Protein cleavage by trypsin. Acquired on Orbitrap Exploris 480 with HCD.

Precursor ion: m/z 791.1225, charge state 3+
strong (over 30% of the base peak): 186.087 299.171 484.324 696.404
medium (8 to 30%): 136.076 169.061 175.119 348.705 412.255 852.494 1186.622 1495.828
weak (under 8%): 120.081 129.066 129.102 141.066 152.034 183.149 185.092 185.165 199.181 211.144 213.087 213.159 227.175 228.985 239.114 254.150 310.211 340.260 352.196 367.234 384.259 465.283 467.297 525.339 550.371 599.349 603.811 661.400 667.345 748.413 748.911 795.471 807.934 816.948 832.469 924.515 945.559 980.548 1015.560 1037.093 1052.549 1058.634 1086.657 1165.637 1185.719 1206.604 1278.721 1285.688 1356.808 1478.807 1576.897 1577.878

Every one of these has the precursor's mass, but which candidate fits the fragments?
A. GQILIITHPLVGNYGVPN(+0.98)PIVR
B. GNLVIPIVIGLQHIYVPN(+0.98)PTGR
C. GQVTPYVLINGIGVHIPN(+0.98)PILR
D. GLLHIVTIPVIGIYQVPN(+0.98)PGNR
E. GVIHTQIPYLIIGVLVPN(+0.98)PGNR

Final answer: A, GQILIITHPLVGNYGVPN(+0.98)PIVR.

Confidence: very strong
Peak annotations:
175.12 → y1
484.32 → y4
599.35 → y5
696.40 → y6
348.71 → y6^2+
795.47 → y7
852.49 → y8
1015.56 → y9
1186.62 → y11
1285.69 → y12
1495.83 → y14
748.41 → y14^2+
816.95 → y15^2+
980.55 → y18^2+
1037.09 → y19^2+
186.09 → b2
299.17 → b3
412.26 → b4
525.34 → b5
1086.66 → b10
1356.81 → b13
1576.90 → b15
467.30 → y4-17
1478.81 → y14-17
169.06 → b2-17
384.26 → a4
183.15 → internal PL-28
185.09 → internal PN(+0.98)-28
185.17 → internal LV-28
199.18 → internal IL-28
211.14 → internal PL
213.09 → internal PN(+0.98)
213.16 → internal LV
227.18 → internal IL
239.11 → internal TH
254.15 → internal GVP
310.21 → internal PLV
340.26 → internal ILI
352.20 → internal ITH
367.23 → internal PLVG
465.28 → internal IITH
136.08 → immonium Y
748.91 → y14^2+ isotope